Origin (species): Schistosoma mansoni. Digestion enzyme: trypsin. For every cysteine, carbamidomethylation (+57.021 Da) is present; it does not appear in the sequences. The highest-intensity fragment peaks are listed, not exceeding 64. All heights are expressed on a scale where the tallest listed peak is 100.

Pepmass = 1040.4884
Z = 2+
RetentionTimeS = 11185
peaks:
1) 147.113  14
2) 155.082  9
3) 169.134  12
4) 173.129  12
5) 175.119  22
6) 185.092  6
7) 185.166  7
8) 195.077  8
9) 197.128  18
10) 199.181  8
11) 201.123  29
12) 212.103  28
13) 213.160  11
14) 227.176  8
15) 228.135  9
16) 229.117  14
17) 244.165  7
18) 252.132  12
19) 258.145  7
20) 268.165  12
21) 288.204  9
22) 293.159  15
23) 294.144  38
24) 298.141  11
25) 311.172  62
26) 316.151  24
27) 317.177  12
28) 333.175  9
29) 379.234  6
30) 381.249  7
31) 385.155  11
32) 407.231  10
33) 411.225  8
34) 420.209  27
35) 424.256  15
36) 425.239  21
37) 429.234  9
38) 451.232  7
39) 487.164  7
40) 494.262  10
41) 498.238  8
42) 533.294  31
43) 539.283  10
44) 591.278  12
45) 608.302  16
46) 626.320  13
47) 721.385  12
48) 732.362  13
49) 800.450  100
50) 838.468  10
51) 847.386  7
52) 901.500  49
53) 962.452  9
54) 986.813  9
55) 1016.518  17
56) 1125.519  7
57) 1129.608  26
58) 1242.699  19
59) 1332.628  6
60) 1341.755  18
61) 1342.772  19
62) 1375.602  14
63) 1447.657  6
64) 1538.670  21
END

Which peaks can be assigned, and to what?
m/z 175.119: y1
m/z 1375.602: y11
m/z 1538.670: y12
m/z 201.123: b2
m/z 316.151: b3
m/z 429.234: b4
m/z 1447.657: b12
m/z 298.141: b3-H2O
m/z 411.225: b4-H2O
m/z 173.129: a2

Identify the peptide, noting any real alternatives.
* SIDILYSYAEEYDELTR | 99%
Probable second peptide in the scan: NPVLDSIVIIDTPGILSGEK/2 at m/z 1040.58, with y1 147.113, b2 212.103, b3 311.172, y3 333.175, y4 420.209, b4 424.256, y5 533.294, b5 539.283, y8 800.450, b8 838.468, y9 901.500, y11 1129.608, y12 1242.699, y13 1341.755